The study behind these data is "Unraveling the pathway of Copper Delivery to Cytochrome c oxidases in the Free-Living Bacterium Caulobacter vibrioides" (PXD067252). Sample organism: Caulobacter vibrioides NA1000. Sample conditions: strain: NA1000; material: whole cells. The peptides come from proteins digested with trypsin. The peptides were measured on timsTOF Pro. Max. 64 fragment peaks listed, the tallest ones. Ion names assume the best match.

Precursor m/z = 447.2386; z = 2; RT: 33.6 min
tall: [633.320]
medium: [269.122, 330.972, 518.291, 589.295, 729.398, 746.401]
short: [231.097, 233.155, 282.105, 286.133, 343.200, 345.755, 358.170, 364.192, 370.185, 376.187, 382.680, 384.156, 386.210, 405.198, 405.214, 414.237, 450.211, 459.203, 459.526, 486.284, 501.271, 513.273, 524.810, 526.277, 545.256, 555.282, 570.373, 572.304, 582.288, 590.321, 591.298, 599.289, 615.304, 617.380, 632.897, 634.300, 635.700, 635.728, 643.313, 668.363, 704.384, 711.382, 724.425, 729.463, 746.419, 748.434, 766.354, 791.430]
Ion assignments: y5 = 633.320, y4 = 518.291, y6 = 746.401, y3 = 405.214, y4-NH3 = 501.271, b5-H2O = 572.304, b5 = 590.321, internal TE = 231.097, y5-H2O = 615.304, b3 = 376.187, b3-H2O = 358.170
Candidates, best first:
1. FLDLTER: 0.99
Elemental formula: C40H64N10O13
Calculated mass: 892.4654 Da
Precursor error: -3.1 ppm
Bonds covered: 5 of 6
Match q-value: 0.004
Specificity: one end was not made by the enzyme